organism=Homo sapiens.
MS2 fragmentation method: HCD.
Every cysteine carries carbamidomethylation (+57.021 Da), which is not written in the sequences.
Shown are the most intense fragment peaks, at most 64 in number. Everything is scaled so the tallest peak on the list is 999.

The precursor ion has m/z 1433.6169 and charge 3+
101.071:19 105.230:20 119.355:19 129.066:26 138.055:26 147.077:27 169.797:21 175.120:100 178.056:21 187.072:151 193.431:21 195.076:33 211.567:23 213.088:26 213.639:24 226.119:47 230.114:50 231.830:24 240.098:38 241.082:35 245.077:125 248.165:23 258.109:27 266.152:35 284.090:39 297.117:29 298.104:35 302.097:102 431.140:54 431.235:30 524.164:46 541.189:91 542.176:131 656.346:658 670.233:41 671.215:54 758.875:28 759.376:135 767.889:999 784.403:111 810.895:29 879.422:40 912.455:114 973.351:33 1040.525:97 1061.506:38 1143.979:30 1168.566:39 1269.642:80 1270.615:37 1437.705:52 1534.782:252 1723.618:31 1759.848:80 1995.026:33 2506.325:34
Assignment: QEGEDELGDEEEGAGDENGHGEQQPQPPATQQQQPQQQR
P(correct): 0.90
Formula: C171H260N56O75
Monoisotopic mass: 4297.8252 Da
Explained intensity: 85%
Bond coverage: 12 of 38
Protein: Heterogeneous nuclear ribonucleoprotein U (HNRNPU, Q00839)
Protein positions: 139-177
Order not shown by the fragments: Q1-E2, G3-Q24, P25-Q26, P28-A29, P35-Q36
Interpreted peaks:
101.071 → a1
129.066 → internal GA
175.120 → y1
187.072 → internal EG
226.119 → internal QP
230.114 → a2
240.098 → b2-H2O
241.082 → b2-NH3
245.077 → internal ED
258.109 → b2
284.090 → internal GED-H2O
297.117 → b3-H2O
298.104 → b3-NH3
302.097 → internal GED
431.140 → internal EGED
431.235 → y3
541.189 → b5-H2O
542.176 → b5-NH3
656.346 → y5
670.233 → b6-H2O
671.215 → b6-NH3
758.875 → y13-H2O(2+)
759.376 → y13-NH3(2+)
767.889 → y13(2+)
784.403 → y6
912.455 → y7
1040.525 → y8
1168.566 → y9
1269.642 → y10
1437.705 → y12
1534.782 → y13
1759.848 → y15